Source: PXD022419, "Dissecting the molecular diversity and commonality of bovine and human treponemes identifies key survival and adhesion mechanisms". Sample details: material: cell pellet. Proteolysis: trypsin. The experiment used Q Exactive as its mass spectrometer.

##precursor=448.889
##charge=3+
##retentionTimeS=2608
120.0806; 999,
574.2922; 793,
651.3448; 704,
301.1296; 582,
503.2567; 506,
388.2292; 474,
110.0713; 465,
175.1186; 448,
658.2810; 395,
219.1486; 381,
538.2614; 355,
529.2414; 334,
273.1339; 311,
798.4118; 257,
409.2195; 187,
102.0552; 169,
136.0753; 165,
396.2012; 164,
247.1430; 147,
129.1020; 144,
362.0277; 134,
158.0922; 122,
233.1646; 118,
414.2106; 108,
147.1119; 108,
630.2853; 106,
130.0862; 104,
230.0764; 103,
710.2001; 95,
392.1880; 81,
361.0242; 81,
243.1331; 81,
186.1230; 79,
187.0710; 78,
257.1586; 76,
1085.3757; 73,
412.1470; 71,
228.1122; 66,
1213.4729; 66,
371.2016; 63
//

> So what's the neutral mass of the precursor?
The m/z less the proton mass (1.00728), all multiplied by 3, is 1343.645 Da.

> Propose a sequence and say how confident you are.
{"HYIDELADNVR": 0.99}

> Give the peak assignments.
102.0552 → E immonium
110.0713 → H immonium
136.0753 → Y immonium
158.0922 → y1-17
175.1186 → y1
187.0710 → internal AD
230.0764 → internal DN
243.1331 → internal EL
257.1586 → y2-17
273.1339 → a2
301.1296 → b2
371.2016 → y3-17
388.2292 → y3
396.2012 → b3-18
414.2106 → b3
503.2567 → y4
529.2414 → b4
574.2922 → y5
630.2853 → a5
658.2810 → b5
798.4118 → y7-18

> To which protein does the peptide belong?
Tryptophan--tRNA ligase (trpS, A0AA87NTC5, Treponema medium), residues 54 to 64.

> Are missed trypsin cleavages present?
Zero.

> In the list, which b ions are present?
b2, b3, b4 and b5.

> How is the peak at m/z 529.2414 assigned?
Ion: b4. m/z: 529.2414. Corresponds to the first 4 residues (HYID), charge 1+.